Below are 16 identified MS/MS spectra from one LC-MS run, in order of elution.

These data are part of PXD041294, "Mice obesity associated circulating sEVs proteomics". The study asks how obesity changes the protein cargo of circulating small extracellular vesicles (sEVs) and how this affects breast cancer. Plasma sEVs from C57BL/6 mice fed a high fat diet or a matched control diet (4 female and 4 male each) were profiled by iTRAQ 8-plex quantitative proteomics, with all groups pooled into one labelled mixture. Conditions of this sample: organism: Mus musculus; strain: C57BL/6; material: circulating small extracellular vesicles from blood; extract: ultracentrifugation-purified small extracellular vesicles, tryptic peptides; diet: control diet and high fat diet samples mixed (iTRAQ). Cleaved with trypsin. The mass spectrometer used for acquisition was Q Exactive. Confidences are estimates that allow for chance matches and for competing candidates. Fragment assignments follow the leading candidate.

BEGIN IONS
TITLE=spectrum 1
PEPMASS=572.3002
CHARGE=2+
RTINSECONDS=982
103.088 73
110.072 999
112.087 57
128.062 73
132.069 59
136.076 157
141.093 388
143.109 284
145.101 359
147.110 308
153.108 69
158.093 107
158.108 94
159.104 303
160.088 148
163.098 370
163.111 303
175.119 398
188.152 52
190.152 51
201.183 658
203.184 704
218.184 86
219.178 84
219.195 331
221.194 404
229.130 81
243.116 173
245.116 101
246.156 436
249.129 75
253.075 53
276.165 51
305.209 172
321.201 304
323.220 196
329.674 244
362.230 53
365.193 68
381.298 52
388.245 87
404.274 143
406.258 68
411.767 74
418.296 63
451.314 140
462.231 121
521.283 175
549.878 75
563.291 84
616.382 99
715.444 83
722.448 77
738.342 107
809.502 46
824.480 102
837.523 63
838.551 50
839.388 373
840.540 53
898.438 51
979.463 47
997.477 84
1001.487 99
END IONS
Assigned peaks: 112.087 imm. R-17 | 158.093 y1-17 | 175.119 y1 | 229.130 y2-17 | 246.156 y2 | 406.258 b1 | 462.231 y4 | 563.291 p-18(2+) | 738.342 y6 | 898.438 b5
Possible sequences:
#1 [iTRAQ8plex]-TFESEAR | fairly high
Mods: an iTRAQ 8-plex tag on the N-terminus; Precursor error: -1.4 ppm; Intensity explained: 13%

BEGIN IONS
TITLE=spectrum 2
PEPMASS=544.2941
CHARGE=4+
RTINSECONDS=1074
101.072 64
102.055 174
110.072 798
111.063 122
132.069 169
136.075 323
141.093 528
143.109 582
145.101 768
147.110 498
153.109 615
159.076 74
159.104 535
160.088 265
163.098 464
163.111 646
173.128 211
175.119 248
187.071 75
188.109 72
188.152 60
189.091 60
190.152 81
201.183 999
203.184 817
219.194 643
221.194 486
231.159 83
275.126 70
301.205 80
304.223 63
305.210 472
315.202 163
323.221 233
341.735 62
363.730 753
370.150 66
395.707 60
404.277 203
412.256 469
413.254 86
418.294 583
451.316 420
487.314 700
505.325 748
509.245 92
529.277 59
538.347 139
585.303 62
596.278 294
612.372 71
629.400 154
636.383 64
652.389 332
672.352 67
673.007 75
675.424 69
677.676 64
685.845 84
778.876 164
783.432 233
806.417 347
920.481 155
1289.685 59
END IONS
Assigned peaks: 101.072 imm. Q | 102.055 imm. E | 110.072 imm. H | 305.210 intact tag | 418.294 b1 | 451.316 y1 | 487.314 b2-18 | 505.325 b2 | 529.277 y7(2+) | 538.347 y2 | 652.389 y4 | 675.424 b4 | 685.845 y10(2+) | 778.876 y12(2+) | 783.432 y5 | 920.481 y6
Possible sequences:
#1 [iTRAQ8plex]-LSIGEGQQHHMGGSK[iTRAQ8plex] | high
Mods: an iTRAQ 8-plex tag on the N-terminus and an iTRAQ 8-plex tag on K15; Precursor error: -2.3 ppm; Intensity explained: 28%

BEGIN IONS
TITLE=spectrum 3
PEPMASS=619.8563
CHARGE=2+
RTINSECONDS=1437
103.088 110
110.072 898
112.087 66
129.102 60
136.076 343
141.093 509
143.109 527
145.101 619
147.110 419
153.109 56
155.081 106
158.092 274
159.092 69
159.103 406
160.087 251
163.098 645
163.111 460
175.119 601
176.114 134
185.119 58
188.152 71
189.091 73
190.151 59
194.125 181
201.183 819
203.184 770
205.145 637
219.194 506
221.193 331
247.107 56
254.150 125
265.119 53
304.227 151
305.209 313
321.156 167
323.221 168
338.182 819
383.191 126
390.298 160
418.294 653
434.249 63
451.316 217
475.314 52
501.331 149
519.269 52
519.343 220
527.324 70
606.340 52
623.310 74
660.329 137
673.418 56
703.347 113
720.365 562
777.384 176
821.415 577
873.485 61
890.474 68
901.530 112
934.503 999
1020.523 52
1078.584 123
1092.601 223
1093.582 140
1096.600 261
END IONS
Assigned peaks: 112.087 imm. R-17 | 136.076 imm. Y | 158.092 y1-17 | 175.119 y1 | 254.150 int. PGV | 321.156 y2-17 | 338.182 y2 | 383.191 int. PGVE | 390.298 a1 | 418.294 b1 | 501.331 b2-18 | 519.343 b2 | 623.310 y5 | 673.418 b4 | 703.347 y6-17 | 720.365 y6 | 821.415 y7 | 901.530 b6
Possible sequences:
#1 [iTRAQ8plex]-LTPGVEYR | high
Mods: an iTRAQ 8-plex tag on the N-terminus; Precursor error: +0.6 ppm; Intensity explained: 30%

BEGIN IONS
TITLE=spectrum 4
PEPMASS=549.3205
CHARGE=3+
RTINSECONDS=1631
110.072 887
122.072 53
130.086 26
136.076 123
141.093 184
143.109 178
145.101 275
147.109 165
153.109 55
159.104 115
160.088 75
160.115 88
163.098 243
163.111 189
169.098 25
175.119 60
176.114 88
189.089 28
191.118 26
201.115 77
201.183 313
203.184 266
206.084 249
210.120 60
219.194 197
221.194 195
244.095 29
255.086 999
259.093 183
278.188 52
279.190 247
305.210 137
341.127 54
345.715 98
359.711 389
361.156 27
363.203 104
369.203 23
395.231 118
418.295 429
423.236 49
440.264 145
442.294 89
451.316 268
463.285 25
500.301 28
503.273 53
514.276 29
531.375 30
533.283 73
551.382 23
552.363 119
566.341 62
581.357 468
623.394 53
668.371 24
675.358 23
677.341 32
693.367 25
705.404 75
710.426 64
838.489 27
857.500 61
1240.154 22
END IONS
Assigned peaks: 110.072 imm. H | 136.076 imm. Y | 305.210 intact tag | 359.711 b3(2+) | 395.231 b4(2+) | 418.295 b1 | 451.316 y1 | 503.273 b6-18(2+) | 552.363 y2 | 581.357 b2 | 623.394 y3 | 710.426 y4 | 857.500 y5
Possible sequences:
#1 [iTRAQ8plex]-LYHAFSATK[iTRAQ8plex] | high
Mods: an iTRAQ 8-plex tag on the N-terminus and an iTRAQ 8-plex tag on K9; Precursor error: -3.2 ppm; Intensity explained: 35%

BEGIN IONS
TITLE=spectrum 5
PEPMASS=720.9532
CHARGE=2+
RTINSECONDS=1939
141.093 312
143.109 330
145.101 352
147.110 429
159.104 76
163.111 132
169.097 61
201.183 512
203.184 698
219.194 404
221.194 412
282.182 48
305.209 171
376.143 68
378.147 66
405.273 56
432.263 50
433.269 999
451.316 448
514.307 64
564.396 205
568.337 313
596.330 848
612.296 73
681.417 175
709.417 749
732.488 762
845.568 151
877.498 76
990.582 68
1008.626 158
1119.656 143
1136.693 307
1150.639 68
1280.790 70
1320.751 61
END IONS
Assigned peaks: 169.097 int. PA | 305.209 intact tag | 405.273 a1 | 433.269 b1 | 451.316 y1 | 564.396 y2 | 568.337 a2 | 596.330 b2 | 681.417 a3 | 709.417 b3 | 732.488 y4 | 845.568 y5 | 877.498 b5 | 990.582 b6 | 1008.626 y6
Possible sequences:
#1 [iTRAQ8plex]-QYLPALK[iTRAQ8plex] | high
Mods: an iTRAQ 8-plex tag on the N-terminus and an iTRAQ 8-plex tag on K7; Precursor error: -3.0 ppm; Intensity explained: 53%

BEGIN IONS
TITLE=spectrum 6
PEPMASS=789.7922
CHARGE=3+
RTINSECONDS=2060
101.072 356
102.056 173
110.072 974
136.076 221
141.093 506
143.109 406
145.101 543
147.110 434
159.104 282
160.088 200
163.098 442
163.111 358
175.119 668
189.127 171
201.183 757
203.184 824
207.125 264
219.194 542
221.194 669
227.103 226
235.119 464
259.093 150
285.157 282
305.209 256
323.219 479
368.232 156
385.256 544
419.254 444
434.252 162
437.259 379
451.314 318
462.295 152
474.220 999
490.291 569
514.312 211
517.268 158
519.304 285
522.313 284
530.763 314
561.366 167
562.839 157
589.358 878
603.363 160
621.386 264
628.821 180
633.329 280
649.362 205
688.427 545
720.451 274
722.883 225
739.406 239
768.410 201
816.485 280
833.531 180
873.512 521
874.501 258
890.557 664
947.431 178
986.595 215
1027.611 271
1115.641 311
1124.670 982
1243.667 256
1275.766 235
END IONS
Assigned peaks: 101.072 imm. Q | 102.056 imm. E | 110.072 imm. H | 175.119 y1 | 207.125 int. PH-28 | 235.119 int. PH | 285.157 int. VQG | 368.232 y3-17 | 385.256 y3 | 419.254 b1 | 462.295 a2 | 490.291 b2 | 514.312 y9(2+) | 522.313 y4 | 561.366 a3 | 562.839 y10(2+) | 589.358 b3 | 603.363 int. PHGLVV | 621.386 y5 | 688.427 b4 | 720.451 y6 | 739.406 b11(2+) | 816.485 b5 | 833.531 y7 | 873.512 b6 | 890.557 y8 | 986.595 b7 | 1027.611 y9 | 1115.641 b8 | 1124.670 y10
Possible sequences:
#1 [iTRAQ8plex]-NAVVQGLEQPHGLVVHPLR | high
Mods: an iTRAQ 8-plex tag on the N-terminus; Precursor error: +2.5 ppm; Intensity explained: 49%

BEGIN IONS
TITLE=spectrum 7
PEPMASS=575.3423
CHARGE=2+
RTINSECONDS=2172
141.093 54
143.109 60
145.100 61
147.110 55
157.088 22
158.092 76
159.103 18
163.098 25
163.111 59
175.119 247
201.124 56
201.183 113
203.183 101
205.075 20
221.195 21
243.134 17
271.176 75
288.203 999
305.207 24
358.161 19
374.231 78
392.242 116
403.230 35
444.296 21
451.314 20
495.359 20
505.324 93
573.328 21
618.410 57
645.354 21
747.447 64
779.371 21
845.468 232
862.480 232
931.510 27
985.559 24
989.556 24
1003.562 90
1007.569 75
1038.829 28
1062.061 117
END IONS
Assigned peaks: 158.092 y1-17 | 175.119 y1 | 243.134 int. LE | 271.176 y2-17 | 288.203 y2 | 358.161 int. LED | 392.242 b1 | 403.230 y3 | 505.324 b2 | 618.410 b3 | 645.354 y5 | 747.447 b4 | 862.480 b5
Possible sequences:
#1 [iTRAQ8plex]-SILEDLR | high
Mods: an iTRAQ 8-plex tag on the N-terminus; Precursor error: -0.6 ppm; Intensity explained: 58%

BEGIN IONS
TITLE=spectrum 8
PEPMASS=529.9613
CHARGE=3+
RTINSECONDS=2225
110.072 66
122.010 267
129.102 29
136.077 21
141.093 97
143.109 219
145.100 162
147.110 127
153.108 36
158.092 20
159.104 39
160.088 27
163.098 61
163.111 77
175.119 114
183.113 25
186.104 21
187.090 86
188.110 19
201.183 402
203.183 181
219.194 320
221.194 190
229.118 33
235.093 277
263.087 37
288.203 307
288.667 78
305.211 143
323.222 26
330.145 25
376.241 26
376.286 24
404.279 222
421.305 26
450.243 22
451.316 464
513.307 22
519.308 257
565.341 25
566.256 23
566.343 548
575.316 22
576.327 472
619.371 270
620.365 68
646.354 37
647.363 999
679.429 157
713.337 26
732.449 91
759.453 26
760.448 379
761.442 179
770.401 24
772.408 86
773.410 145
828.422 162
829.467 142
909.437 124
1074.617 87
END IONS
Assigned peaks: 229.118 int. LD | 235.093 int. LC[+45.9877]-28 | 263.087 int. LC[+45.9877] | 305.211 intact tag | 376.286 a1 | 404.279 b1 | 451.316 y1 | 519.308 b2 | 566.343 y2 | 576.327 b3 | 619.371 a4 | 647.363 b4 | 679.429 y3 | 732.449 a5 | 760.448 b5 | 828.422 y4 | 909.437 b6
Possible sequences:
#1 [+304.2054]-VDGALC[+45.9877]LDK[+304.2054] | fairly high

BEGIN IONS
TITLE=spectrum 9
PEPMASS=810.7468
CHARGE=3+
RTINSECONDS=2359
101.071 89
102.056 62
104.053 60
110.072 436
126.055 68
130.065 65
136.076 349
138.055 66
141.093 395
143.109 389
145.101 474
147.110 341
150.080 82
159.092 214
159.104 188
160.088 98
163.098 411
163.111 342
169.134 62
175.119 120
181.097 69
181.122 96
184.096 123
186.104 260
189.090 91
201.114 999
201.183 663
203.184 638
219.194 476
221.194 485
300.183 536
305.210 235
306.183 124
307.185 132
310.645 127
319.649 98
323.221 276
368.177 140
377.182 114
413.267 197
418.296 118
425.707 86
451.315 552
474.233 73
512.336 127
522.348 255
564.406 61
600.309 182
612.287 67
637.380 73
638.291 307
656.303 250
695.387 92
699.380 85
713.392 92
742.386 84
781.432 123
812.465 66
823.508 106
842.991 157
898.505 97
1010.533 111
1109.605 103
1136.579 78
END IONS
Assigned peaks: 101.071 imm. Q | 136.076 imm. Y | 305.210 intact tag | 451.315 y1 | 564.406 y2 | 638.291 b3-18 | 656.303 b3 | 695.387 y3-18 | 713.392 y3 | 742.386 y10(2+)
Possible sequences:
#1 [+304.2054]-C[+45.9877]TTPPPPPSPTYQC[+45.9877]LK[+304.2054] | fairly high

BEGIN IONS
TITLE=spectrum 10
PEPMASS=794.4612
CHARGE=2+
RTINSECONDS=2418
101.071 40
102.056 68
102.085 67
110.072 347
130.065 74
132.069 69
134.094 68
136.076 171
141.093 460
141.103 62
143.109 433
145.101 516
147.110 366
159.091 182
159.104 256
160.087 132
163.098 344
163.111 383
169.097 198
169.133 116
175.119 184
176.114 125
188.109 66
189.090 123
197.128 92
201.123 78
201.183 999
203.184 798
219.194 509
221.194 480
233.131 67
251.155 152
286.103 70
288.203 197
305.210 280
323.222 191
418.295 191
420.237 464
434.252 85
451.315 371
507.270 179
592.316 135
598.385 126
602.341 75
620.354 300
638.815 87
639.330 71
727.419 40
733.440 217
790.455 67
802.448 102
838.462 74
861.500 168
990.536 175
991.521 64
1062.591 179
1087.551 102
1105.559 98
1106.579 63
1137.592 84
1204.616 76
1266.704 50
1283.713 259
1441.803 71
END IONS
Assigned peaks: 101.071 imm. Q | 102.056 imm. E | 305.210 intact tag | 420.237 b1 | 451.315 y1 | 507.270 b2 | 598.385 y2 | 602.341 b3-18 | 620.354 b3 | 727.419 y3 | 733.440 b4 | 838.462 y4-17 | 861.500 b5 | 990.536 b6 | 1137.592 b7
Possible sequences:
#1 [iTRAQ8plex]-DSLLQEFK[iTRAQ8plex] | high
Mods: an iTRAQ 8-plex tag on the N-terminus and an iTRAQ 8-plex tag on K8; Precursor error: -3.2 ppm; Intensity explained: 21%

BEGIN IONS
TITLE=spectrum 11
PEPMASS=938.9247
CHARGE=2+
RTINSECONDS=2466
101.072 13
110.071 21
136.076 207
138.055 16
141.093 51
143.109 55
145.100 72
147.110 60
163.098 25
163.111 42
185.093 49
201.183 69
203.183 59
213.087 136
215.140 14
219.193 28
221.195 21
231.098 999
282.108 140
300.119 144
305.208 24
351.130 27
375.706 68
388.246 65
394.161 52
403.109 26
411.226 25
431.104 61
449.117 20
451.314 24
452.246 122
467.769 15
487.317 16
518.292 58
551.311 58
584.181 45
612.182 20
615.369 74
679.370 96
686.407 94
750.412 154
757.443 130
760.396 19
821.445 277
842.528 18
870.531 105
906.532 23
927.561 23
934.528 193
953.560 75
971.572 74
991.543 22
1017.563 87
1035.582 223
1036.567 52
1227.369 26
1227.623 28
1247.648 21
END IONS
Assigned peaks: 101.072 imm. Q | 136.076 imm. Y | 213.087 y2-18 | 215.140 int. LT | 231.098 y2 | 282.108 int. PDS-18 | 300.119 int. PDS | 394.161 y3 | 449.117 int. PDSC[+45.9877] | 452.246 b1 | 487.317 b2-64 | 551.311 b2 | 612.182 y5-18 | 615.369 b3-64 | 679.370 b3 | 686.407 b4-64 | 750.412 b4 | 757.443 b5-64 | 821.445 b5 | 870.531 b6-64 | 906.532 a6 | 934.528 b6 | 971.572 b7-64 | 1017.563 b7-18 | 1035.582 b7 | 1247.648 b9
Possible sequences:
#1 [+304.2054]-M[+15.9949]VQAALTPDSC[+45.9877]YPD | fairly high

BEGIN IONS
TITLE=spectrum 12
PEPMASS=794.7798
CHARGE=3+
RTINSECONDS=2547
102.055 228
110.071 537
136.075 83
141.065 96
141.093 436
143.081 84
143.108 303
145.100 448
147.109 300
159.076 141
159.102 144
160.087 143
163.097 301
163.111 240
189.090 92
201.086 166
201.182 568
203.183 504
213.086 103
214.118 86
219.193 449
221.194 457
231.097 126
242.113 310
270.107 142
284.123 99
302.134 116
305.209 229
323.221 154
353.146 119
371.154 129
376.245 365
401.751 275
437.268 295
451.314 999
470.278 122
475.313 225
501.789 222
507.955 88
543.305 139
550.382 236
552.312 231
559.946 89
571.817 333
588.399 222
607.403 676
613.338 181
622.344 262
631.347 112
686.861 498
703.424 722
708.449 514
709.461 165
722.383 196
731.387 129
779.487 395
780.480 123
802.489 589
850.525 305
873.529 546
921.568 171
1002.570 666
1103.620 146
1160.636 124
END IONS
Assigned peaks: 102.055 imm. E | 141.065 int. TG-18 | 143.081 int. AA | 159.076 int. TG | 201.086 int. AE | 213.086 int. ET-18 | 214.118 int. AAA | 231.097 int. ET | 284.123 int. AET-18 | 302.134 int. AET | 305.209 intact tag | 376.245 b1 | 451.314 y1 | 475.313 b2 | 550.382 y2 | 552.312 y9-18(2+) | 588.399 b3 | 607.403 y3 | 631.347 y11-18(2+) | 703.424 b4 | 708.449 y4 | 779.487 y5 | 802.489 b5 | 850.525 y6 | 873.529 b6 | 921.568 y7 | 1002.570 b7 | 1103.620 b8 | 1160.636 b9
Possible sequences:
#1 [iTRAQ8plex]-AVLDVAETGTEAAAATGVK[iTRAQ8plex] | high
Mods: an iTRAQ 8-plex tag on the N-terminus and an iTRAQ 8-plex tag on K19; Precursor error: -3.7 ppm; Intensity explained: 49%

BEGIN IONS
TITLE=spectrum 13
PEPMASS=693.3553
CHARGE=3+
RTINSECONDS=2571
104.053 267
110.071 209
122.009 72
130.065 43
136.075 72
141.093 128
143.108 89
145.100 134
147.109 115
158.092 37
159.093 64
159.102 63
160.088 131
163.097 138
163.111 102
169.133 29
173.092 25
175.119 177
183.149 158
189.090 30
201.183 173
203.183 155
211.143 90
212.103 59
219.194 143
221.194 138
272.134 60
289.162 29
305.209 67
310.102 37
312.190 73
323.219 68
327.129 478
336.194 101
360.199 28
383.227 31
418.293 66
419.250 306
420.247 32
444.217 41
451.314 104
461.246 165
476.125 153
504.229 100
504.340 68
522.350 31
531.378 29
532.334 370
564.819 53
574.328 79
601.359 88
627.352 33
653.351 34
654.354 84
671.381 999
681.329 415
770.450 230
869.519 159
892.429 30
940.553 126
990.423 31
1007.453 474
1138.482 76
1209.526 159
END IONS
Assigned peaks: 104.053 imm. M | 158.092 y1-17 | 173.092 int. TA | 175.119 y1 | 183.149 int. PI-28 | 211.143 int. PI | 212.103 int. PN | 272.134 y2-17 | 289.162 y2 | 305.209 intact tag | 312.190 int. PIT | 327.129 int. PND | 336.194 y6(2+) | 360.199 y3 | 383.227 int. PITA | 419.250 b1 | 444.217 y4-17 | 461.246 y4 | 476.125 int. C[+45.9877]PND | 504.340 a2 | 532.334 b2 | 574.328 y5 | 654.354 y6-17 | 671.381 y6 | 681.329 b3 | 770.450 y7 | 869.519 y8 | 892.429 b5 | 940.553 y9 | 990.423 b6-17 | 1007.453 b6 | 1138.482 b7 | 1209.526 b8
Possible sequences:
#1 [+304.2054]-NIC[+45.9877]PNDMAVVPITANR | fairly high

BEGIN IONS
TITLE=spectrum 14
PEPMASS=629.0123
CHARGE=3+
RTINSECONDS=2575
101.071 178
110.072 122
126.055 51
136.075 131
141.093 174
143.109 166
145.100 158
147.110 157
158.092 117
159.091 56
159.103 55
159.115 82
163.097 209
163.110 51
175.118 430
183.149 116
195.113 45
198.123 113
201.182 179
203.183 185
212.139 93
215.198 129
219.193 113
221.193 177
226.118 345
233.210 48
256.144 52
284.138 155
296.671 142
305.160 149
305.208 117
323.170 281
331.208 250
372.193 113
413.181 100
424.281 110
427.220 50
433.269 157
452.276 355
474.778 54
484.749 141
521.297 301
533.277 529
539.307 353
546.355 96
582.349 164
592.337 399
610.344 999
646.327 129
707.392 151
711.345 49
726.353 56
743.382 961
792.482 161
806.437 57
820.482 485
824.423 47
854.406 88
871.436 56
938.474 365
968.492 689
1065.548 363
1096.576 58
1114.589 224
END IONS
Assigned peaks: 101.071 imm. Q | 158.092 y1-17 | 159.091 imm. W | 175.118 y1 | 195.113 int. PP | 198.123 int. PQ-28 | 226.118 int. PQ | 256.144 int. PW-28 | 284.138 int. PW | 323.170 int. PPQ | 331.208 y3 | 372.193 y6(2+) | 413.181 int. PWE | 424.281 a1 | 427.220 y7-18(2+) | 452.276 b1 | 484.749 y8(2+) | 521.297 b2-18 | 533.277 y9(2+) | 539.307 b2 | 582.349 a3 | 592.337 b3-18 | 610.344 b3 | 646.327 y5 | 707.392 b4 | 726.353 y6-17 | 743.382 y6 | 792.482 a5 | 820.482 b5 | 854.406 y7-17 | 871.436 y7 | 968.492 y8 | 1065.548 y9
Possible sequences:
#1 [iTRAQ8plex]-FSAPLPPQPWEGVR | high
Mods: an iTRAQ 8-plex tag on the N-terminus; Precursor error: -2.7 ppm; Intensity explained: 69%

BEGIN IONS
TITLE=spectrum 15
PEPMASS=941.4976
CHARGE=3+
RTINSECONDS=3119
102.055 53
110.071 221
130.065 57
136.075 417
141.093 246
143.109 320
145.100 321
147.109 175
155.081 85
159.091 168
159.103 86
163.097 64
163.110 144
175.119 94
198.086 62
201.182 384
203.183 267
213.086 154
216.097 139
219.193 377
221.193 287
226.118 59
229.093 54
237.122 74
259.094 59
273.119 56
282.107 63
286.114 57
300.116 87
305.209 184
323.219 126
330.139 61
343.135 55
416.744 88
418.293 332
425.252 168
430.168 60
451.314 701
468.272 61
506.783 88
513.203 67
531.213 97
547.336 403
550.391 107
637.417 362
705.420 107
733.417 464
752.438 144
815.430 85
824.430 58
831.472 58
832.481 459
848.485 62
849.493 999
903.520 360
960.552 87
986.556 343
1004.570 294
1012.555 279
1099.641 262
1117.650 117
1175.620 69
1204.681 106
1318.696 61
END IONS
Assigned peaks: 102.055 imm. E | 136.075 imm. Y | 159.091 imm. W | 198.086 int. NT-18 | 213.086 int. PD | 216.097 int. NT | 229.093 int. GGN | 273.119 int. GNT | 282.107 int. PDS-18 | 286.114 int. GGGN | 300.116 int. PDS | 305.209 intact tag | 330.139 int. GGNT | 418.293 b1 | 425.252 y5(2+) | 451.314 y1 | 506.783 y6(2+) | 547.336 b2 | 550.391 y2 | 637.417 y3 | 705.420 a3 | 733.417 b3 | 752.438 y4 | 832.481 b4 | 849.493 y5 | 903.520 b5 | 986.556 b6-18 | 1004.570 b6 | 1012.555 y6 | 1099.641 b7-18 | 1117.650 b7 | 1175.620 y7 | 1204.681 b8
Possible sequences:
#1 [iTRAQ8plex]-LEWVATISGGGGNTYYPDSVK[iTRAQ8plex] | high
Mods: an iTRAQ 8-plex tag on the N-terminus and an iTRAQ 8-plex tag on K21; Precursor error: -1.3 ppm; Intensity explained: 64%

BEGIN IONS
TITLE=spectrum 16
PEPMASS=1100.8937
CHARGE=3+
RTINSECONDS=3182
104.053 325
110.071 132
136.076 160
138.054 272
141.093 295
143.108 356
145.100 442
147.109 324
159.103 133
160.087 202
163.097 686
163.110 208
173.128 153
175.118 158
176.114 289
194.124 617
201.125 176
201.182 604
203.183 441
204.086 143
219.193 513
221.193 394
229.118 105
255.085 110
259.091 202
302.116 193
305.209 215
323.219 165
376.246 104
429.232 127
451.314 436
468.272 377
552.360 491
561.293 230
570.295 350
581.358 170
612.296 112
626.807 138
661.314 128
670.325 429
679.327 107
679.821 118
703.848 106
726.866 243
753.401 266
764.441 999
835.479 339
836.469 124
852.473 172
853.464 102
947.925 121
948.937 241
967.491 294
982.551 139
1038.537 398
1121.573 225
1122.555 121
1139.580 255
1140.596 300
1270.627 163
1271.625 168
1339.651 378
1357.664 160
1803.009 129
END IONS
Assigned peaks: 104.053 imm. M | 136.076 imm. Y | 305.209 intact tag | 429.232 int. SILD | 451.314 y1 | 468.272 b1 | 552.360 y2 | 581.358 b2 | 753.401 b4 | 764.441 y4 | 835.479 y5 | 852.473 b5 | 967.491 b6 | 982.551 y6 | 1038.537 b7 | 1121.573 b8-18 | 1139.580 b8 | 1140.596 y8 | 1270.627 b9 | 1271.625 b9 M+1 | 1339.651 b10-18 | 1357.664 b10
Possible sequences:
#1 [iTRAQ8plex]-YLGDVDATMSILDISMMTGFAPDTK[iTRAQ8plex] | high
Mods: an iTRAQ 8-plex tag on the N-terminus and an iTRAQ 8-plex tag on K25; Precursor error: +0.1 ppm; Intensity explained: 39%